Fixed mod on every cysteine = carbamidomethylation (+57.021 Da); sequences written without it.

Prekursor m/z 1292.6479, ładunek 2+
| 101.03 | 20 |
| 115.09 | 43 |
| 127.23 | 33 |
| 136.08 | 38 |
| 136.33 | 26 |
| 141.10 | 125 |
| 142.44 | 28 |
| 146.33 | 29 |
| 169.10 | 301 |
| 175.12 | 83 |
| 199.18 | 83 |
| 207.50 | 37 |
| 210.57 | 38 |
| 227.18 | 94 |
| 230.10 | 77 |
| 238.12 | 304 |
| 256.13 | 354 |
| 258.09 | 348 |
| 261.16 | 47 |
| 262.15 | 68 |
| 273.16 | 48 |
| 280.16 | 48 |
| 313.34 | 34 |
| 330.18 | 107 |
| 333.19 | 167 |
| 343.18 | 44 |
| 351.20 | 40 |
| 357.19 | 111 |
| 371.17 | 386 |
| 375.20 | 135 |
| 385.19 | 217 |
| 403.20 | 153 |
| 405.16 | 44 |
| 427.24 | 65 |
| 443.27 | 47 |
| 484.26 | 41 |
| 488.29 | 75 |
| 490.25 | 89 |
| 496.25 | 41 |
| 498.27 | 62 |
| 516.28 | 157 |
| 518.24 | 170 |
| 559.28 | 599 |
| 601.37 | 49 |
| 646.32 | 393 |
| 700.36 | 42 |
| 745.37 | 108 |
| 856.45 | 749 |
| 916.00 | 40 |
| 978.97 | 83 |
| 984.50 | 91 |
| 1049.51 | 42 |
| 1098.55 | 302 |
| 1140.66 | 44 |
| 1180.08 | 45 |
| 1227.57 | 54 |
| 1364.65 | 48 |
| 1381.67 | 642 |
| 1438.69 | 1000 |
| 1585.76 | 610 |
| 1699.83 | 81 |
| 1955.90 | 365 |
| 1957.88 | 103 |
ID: LLPASFPCIFGPGENQPLSPEASR
Conf.: 0.99
Bond coverage: 12 of 23; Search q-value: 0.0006; Precursor neutral mass: 2583.281 Da
Peak assignments:
int PA-CO: 141.10
int PA: 169.10
y1: 175.12
a2: 199.18
b2: 227.18
int PC-CO: 230.10
int PAS-H2O: 238.12
int PAS: 256.13
int PC: 258.09
int IF: 261.16
y2: 262.15
y3: 333.19
int PCI: 371.17
int PASF: 403.20
int FPC: 405.16
int FPCI: 518.24
y5: 559.28
y6: 646.32
y8: 856.45
y9: 984.50
y10: 1098.55
y13-NH3: 1364.65
y13: 1381.67
y14: 1438.69
y15: 1585.76

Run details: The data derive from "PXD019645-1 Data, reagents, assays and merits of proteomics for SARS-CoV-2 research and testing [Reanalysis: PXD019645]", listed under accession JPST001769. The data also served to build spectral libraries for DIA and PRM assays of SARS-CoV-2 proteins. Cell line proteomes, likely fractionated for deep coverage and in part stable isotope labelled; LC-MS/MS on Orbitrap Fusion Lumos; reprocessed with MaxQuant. Digestion protease: trypsin. Spectrometer: Orbitrap Fusion Lumos.